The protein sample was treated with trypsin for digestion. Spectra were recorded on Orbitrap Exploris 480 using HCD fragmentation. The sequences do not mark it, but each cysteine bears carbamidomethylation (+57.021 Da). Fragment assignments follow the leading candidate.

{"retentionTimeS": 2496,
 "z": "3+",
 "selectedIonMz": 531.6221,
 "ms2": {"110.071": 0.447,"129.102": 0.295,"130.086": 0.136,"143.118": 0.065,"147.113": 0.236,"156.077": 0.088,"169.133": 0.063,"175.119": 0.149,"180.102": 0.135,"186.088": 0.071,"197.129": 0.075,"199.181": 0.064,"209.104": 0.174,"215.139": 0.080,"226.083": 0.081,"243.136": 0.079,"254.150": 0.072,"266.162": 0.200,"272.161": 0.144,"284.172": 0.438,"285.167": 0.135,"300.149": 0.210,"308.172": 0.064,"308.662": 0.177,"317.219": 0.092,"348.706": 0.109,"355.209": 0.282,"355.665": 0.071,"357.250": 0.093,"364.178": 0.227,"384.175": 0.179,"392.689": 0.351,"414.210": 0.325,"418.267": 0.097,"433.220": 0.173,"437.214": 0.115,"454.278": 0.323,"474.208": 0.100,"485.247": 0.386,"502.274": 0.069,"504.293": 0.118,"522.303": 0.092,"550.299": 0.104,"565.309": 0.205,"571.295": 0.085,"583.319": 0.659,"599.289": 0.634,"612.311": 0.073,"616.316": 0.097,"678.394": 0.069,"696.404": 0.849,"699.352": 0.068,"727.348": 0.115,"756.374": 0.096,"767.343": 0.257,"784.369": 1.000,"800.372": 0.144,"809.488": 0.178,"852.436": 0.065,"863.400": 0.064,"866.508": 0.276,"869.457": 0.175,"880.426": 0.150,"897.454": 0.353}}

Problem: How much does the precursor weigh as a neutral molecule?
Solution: The expression (m/z − 1.00728) × 3 evaluates to 1591.844 Da.

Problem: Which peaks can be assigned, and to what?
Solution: y1 +K at 147.113, y2 +H at 284.172, y3 +A at 355.209, y4 +V at 454.278, y5 +E at 583.319, y6 +I at 696.404, y6++ at 348.706, y7 +L at 809.488, y8 +G at 866.508, b2 +RQ at 285.167, b3 +E at 414.210, b4 +A at 485.247, b5 +N at 599.289, b5++ at 300.149, b6 +Q at 727.348, b6++ at 364.178, b7 +G at 784.369, b7++ at 392.689, b8 +L at 897.454, y1-H2O at 129.102, y1-NH3 at 130.086, y2-H2O at 266.162, y5-H2O at 565.309, y6-H2O at 678.394, b6-NH3++ at 355.665, b7-NH3 at 767.343, b7-NH3++ at 384.175, b8-NH3 at 880.426, a5 at 571.295, a6 at 699.352, a7 at 756.374, a8 at 869.457, internal AN at 186.088, internal AH at 209.104, internal VAH at 308.172, internal EVAH at 437.214, imm. H at 110.071

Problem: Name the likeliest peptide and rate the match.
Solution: RQEANQGLIEVAHK
ID confidence: secure, 99%
Other possibilities: none close

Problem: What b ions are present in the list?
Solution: b2, b3, b4, b5, b6, b7 and b8.

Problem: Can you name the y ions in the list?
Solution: y1, y2, y3, y4, y5, y6, y7 and y8.

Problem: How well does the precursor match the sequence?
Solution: Calculation gives m/z 531.6216, hence an error of +0.9 ppm.